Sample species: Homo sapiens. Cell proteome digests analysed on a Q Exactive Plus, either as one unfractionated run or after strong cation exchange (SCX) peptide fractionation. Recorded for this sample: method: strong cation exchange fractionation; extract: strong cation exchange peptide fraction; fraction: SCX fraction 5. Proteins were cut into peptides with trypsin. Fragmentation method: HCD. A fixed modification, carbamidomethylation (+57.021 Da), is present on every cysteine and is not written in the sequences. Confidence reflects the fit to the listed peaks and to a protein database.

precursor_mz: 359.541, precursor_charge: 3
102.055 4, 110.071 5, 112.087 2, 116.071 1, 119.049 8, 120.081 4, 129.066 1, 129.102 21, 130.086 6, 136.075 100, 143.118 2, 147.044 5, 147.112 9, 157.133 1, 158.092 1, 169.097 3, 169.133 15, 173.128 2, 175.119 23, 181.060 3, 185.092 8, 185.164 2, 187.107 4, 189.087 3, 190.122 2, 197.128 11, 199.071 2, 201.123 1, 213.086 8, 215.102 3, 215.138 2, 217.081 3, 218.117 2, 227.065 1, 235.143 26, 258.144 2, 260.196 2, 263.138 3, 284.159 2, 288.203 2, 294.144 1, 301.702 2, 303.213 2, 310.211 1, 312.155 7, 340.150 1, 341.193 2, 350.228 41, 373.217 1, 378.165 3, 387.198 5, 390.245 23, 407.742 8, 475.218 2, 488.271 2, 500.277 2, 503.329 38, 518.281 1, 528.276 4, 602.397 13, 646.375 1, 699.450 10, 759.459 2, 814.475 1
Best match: YVDPVISKR, probability 99%
Formula: C49H81N13O14; Bonds covered: 7 of 8; Protein match: Ensconsin (MAP7, Q14244); Protein's organism: Homo sapiens; Precursor neutral mass: 1075.601 Da
Peak assignments:
136.08: immonium Y
350.23: y6++
503.33: y4
235.14: a2
175.12: y1
390.25: y3
169.13: internal PV-CO
602.40: y5
197.13: internal PV
699.45: y6
213.09: internal DP
407.74: y7++
185.09: internal DP-CO
312.16: internal VDP
187.11: internal VD-CO
215.10: internal VD
378.17: b3
263.14: b2
303.21: y2
475.22: b4
301.70: y5++
173.13: internal IS-CO
112.09: immonium R-NH3
373.22: y3-NH3
158.09: y1-NH3
814.48: y7
310.21: internal PVI
201.12: internal IS